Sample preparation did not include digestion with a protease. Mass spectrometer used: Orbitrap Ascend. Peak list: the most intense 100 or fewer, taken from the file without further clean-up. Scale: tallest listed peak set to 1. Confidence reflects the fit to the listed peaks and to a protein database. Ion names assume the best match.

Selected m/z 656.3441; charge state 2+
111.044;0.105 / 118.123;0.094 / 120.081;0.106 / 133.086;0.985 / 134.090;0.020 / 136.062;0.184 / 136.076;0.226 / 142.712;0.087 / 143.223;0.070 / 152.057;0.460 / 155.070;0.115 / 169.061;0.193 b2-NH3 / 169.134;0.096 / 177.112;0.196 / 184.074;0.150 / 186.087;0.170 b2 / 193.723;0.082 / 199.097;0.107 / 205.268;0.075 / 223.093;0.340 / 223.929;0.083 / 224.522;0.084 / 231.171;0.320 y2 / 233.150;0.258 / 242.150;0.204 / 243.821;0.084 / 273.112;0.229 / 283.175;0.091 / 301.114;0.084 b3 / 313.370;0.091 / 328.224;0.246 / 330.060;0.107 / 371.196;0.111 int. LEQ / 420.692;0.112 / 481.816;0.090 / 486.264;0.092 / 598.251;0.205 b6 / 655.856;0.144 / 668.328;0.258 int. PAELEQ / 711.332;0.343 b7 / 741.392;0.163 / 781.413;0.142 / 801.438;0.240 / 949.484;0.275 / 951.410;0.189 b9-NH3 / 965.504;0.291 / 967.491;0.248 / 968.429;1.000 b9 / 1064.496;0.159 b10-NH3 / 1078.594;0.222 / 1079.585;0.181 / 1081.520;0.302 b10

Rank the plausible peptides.
NADPAELEQIVL (prob. 0.99)

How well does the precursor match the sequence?
The m/z calculates to 656.3432, so the error is +1.4 ppm.